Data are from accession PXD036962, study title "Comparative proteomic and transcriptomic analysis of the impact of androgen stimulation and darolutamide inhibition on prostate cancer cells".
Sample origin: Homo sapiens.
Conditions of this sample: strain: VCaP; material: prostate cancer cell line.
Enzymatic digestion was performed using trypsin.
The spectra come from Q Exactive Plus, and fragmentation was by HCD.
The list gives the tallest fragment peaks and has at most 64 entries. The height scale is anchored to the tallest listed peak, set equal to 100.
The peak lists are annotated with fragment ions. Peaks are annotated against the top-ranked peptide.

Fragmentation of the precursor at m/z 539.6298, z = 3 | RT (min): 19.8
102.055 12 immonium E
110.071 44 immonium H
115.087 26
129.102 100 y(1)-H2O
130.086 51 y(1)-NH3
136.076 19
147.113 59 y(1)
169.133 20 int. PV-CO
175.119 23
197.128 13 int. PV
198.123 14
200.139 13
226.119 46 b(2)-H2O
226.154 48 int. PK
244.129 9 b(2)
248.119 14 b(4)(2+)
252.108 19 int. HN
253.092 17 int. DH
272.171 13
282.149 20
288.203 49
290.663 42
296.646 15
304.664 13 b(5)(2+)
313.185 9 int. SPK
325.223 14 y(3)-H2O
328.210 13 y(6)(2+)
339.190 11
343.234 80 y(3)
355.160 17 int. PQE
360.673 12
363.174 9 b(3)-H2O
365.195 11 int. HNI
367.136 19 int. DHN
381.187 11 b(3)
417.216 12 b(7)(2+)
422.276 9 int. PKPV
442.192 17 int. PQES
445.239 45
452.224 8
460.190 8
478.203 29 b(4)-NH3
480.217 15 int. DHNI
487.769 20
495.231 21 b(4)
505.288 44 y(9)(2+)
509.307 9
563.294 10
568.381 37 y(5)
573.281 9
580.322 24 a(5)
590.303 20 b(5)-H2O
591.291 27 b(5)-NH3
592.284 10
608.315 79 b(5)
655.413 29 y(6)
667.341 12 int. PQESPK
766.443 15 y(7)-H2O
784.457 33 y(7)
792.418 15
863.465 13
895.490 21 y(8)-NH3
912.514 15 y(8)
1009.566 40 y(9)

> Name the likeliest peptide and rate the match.
* KDHNIPQESPKPVK (almost certain, 99%)